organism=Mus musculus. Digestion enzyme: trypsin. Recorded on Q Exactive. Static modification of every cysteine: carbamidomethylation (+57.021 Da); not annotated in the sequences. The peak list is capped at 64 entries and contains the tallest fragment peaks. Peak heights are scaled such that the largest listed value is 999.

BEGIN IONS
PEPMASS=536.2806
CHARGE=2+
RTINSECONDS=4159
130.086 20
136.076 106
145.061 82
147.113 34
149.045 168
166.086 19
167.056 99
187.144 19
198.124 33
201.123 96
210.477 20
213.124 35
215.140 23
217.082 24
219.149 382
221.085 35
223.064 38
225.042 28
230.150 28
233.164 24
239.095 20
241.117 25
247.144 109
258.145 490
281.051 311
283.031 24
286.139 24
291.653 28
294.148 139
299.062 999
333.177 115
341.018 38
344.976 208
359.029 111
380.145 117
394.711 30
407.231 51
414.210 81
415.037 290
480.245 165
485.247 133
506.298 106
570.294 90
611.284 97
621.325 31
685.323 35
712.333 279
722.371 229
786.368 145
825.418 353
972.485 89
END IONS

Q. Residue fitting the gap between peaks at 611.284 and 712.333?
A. The difference is 101.049, which corresponds to threonine (T), residue mass 101.048.

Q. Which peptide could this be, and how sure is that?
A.
* VFLTMFGEK (confidence 99%)

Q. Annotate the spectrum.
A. y1-17 130.086; y1 147.113; a2 219.149; b2 247.144; y2-18 258.145; y3 333.177; y4 480.245; y5 611.284; y6 712.333; y7 825.418; y8 972.485

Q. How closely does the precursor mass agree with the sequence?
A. The mass error is -0.4 ppm, as the calculated m/z is 536.2808.